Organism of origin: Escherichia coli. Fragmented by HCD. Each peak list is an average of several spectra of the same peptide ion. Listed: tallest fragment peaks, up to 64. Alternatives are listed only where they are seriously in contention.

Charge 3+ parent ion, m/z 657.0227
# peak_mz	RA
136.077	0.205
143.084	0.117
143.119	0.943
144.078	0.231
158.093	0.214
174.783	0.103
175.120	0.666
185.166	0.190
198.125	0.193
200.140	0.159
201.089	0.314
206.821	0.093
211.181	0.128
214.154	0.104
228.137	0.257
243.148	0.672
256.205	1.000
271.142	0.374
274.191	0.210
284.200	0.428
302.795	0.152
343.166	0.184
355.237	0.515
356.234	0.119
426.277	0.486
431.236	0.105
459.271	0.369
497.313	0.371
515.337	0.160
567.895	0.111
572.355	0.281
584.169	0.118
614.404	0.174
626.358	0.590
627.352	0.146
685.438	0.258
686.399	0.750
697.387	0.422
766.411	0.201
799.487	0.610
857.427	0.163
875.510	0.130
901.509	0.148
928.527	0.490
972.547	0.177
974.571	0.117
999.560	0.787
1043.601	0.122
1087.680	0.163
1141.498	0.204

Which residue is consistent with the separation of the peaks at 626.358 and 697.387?
The match is alanine (A): gap 71.029, residue mass 71.037.

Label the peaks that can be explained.
- 256.205: a2
- 143.119: a1
- 999.560: y9
- 686.399: y6
- 175.120: y1
- 799.487: y7
- 626.358: b6
- 355.237: b3
- 928.527: y8
- 426.277: b4
- 284.200: b2
- 697.387: b7
- 497.313: b5
- 459.271: y4
- 201.089: internal AE
- 572.355: y5
- 228.137: internal LN
- 158.093: y1-NH3
- 274.191: y2
- 343.166: internal AAAE
- 857.427: b8
- 200.140: internal LN-CO
- 627.352: b6+i
- 356.234: b3+i
- 143.084: internal AA

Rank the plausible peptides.
[+57.0215]-LIAAAEAC[+57.0215]IAELNLNAVR, probability 0.99